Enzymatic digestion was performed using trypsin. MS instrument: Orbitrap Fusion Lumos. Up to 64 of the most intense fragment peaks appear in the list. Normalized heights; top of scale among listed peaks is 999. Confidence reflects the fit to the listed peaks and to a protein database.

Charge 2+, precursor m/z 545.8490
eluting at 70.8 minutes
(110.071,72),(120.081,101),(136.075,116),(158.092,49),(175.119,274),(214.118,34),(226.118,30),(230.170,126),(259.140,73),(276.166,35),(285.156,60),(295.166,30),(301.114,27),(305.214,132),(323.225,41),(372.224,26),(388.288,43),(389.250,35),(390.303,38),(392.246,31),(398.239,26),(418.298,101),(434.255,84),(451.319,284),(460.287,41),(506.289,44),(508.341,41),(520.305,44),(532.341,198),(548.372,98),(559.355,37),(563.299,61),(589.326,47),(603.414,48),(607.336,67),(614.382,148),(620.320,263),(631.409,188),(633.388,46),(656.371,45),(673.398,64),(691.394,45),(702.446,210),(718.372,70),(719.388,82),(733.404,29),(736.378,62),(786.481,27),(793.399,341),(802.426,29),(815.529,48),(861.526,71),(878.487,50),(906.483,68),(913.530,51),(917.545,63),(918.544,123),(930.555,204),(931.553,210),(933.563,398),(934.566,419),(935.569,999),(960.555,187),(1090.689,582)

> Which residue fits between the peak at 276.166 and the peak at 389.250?
With a residue mass of 113.084, leucine or isoleucine (L/I) matches the gap of 113.084.

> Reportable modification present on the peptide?
Yep: a TMTpro tag on the N-terminus.

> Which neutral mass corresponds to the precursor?
The calculation (m/z − 1.00728) × 2 returns 1089.683 Da.

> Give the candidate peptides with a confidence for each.
[TMTpro]-LNVALTR (high)

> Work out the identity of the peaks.
1090.689,precursor
175.119,y_1
702.446,b_4
532.341,b_2
631.409,b_3
614.382,b_3-NH3
305.214,whole tag
418.298,b_1
259.140,y_2-NH3
673.398,y_6
285.156,internal-NVA
158.092,y_1-NH3
603.414,a_3
815.529,b_5
656.371,y_6-NH3
460.287,y_4
390.303,a_1
559.355,y_5
276.166,y_2
389.250,y_3
398.239,internal-NVAL
372.224,y_3-NH3